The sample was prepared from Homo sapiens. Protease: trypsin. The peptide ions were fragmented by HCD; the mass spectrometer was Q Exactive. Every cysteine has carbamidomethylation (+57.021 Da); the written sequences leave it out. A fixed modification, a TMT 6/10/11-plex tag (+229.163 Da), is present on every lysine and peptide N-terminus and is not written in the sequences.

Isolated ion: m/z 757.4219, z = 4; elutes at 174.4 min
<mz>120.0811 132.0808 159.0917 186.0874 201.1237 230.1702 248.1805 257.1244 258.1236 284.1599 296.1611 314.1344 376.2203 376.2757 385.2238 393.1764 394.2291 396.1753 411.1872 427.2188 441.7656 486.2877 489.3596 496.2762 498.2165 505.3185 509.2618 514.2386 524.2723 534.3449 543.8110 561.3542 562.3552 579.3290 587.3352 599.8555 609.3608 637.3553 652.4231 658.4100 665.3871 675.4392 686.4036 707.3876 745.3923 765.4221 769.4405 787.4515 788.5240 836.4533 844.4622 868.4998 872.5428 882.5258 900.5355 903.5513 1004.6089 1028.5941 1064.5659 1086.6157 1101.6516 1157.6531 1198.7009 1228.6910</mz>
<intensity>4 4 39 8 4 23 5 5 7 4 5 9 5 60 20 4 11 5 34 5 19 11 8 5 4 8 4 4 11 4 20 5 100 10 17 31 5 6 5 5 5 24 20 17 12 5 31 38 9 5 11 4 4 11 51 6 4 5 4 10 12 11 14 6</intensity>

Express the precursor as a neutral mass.
With 1.00728 as the proton mass, (m/z − 1.00728) × 4 = 3025.658 Da.

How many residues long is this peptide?
Residue count: 25.

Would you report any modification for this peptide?
No, nothing to report.

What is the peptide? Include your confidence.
{"AGQTVTIWAANAGVTASPPTDLIWK": 0.99}

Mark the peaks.
immonium W 159.0917
int GQ 186.0874
int TV 201.1237
whole tag 230.1702
int AAN 257.1244
int WA 258.1236
int PPT 296.1611
int PTD 314.1344
y1 376.2757
int PPTD 411.1872
int PTDL 427.2188
b3 486.2877
int PPTDL 524.2723
y2 562.3552
b4 587.3352
y8++ 599.8555
int PPTDLI 637.3553
y3-NH3 658.4100
y3 675.4392
b5 686.4036
b6-H2O 769.4405
b6 787.4515
y4 788.5240
a7 872.5428
b7-H2O 882.5258
b7 900.5355
y5 903.5513
b8 1086.6157
y7 1101.6516
b9 1157.6531
y8 1198.7009
b10 1228.6910

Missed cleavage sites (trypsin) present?
None present.

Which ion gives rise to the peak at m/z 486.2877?
m/z 486.2877 = b3; the first 3 residues (AGQ), charge 1+.

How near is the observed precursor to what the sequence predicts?
From the calculated m/z, 757.4233, an error of -1.9 ppm follows.

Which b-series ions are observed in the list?
b3, b4, b5, b6, b7, b8, b9 and b10.